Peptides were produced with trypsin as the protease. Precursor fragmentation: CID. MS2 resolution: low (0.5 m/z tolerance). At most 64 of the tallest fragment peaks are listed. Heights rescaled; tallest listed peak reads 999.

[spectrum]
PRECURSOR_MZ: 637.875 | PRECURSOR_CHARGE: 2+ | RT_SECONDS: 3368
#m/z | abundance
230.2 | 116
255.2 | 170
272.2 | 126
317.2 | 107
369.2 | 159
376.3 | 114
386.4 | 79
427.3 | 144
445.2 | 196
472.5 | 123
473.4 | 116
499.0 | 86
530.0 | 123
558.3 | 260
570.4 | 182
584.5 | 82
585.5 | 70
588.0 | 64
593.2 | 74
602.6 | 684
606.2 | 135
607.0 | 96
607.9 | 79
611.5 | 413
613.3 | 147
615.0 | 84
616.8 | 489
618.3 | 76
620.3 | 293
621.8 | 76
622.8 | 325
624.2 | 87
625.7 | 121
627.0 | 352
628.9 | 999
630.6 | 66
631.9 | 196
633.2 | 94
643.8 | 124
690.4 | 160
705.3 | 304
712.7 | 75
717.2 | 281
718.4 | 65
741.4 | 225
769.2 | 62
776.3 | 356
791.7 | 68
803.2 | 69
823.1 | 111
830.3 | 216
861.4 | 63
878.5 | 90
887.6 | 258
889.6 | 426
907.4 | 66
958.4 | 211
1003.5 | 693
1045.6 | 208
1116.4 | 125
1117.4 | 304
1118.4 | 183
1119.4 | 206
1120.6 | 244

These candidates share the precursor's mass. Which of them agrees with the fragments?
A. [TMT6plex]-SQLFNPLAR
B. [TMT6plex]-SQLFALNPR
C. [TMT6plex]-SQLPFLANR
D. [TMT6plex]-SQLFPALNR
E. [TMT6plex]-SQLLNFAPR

Option B. The matched b and y ions number 8 for A, 14 for B, 8 for C, 9 for D and 8 for E.

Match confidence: very high, 99%
Marked peaks: 272.2 y(2), 317.2 b(1), 369.2 y(3)-NH3, 427.3 b(2)-H2O, 445.2 b(2), 499.0 y(4), 558.3 b(3), 570.4 y(5), 628.9 prec-H2O++, 705.3 b(4), 717.2 y(6), 718.4 y(6) iso1, 776.3 b(5), 830.3 y(7), 861.4 a(6), 889.6 b(6), 958.4 y(8), 1003.5 b(7)